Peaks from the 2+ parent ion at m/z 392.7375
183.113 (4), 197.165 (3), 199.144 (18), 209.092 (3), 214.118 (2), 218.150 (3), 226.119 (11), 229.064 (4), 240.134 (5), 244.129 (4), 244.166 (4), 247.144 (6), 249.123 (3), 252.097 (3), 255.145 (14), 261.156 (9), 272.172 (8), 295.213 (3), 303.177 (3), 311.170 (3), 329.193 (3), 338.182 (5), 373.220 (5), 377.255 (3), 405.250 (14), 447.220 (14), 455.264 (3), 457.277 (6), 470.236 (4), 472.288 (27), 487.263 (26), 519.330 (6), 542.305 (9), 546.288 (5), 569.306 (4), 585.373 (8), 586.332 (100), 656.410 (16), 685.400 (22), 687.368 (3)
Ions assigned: 272.17 [y2 +PR], 373.22 [y3 +T], 487.26 [y4 +N], 586.33 [y5 +V], 685.40 [y6 +V], 199.14 [b2 +VV], 255.15 [y2-NH3], 470.24 [y4-NH3], 569.31 [y5-NH3], 214.12 [internal VN]
Candidate sequences: {"VVVNTPR": "99%"}
Modifications: none; Elemental formula: C34H61N11O10; Mass error: +0.2 ppm; Bonds covered: 5 of 6; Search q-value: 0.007; Measured neutral mass: 783.460 Da; Order not fixed by the main ion series: P6-R7

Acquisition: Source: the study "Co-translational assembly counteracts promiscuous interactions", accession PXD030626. The biological material was derived from Saccharomyces cerevisiae. Sample details: material: affinity pull-down eluate. The peptides result from digestion with trypsin. Instrument = Orbitrap Fusion Lumos. Processing: isotope clusters collapsed and converted to charge 1; other peaks left as measured.